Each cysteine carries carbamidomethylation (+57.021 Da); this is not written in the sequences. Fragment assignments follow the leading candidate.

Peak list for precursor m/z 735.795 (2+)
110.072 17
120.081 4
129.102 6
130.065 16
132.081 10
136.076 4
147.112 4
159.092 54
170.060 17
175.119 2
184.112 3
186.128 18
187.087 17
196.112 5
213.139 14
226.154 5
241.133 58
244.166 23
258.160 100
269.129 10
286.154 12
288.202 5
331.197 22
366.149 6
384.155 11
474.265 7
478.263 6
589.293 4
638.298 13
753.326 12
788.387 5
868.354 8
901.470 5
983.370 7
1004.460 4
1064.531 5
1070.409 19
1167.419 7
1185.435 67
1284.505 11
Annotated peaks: 147.112 (y1) | 244.166 (y2) | 331.197 (y3) | 478.263 (y4) | 638.298 (y5) | 753.326 (y6) | 868.354 (y7) | 983.370 (y8) | 1070.409 (y9) | 1185.435 (y10) | 1284.505 (y11) | 286.154 (b2) | 129.102 (y1-18) | 226.154 (y2-18) | 1167.419 (y10-18) | 258.160 (a2) | 120.081 (imm F) | 159.092 (imm W)
Suggested sequence: WVDSDDDCFSPK
Posterior probability: 99%
Modified residues: only the fixed ones | Chemical formula: C63H87N15O24S | Calculated mass: 1469.5769 Da | Bonds covered: 11 of 11 | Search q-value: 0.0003 | Specificity: one end was not made by the enzyme

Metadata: Species sampled: Verticillium dahliae JR2. Conditions of this sample: strain: JR2; material: mycelium; medium: simulated xylem medium; time: 2 days; extract: GFP pull-down eluate. Digest: trypsin. The spectra were recorded on Q Exactive HF. The software merged each recognised isotope cluster into one peak at charge 1.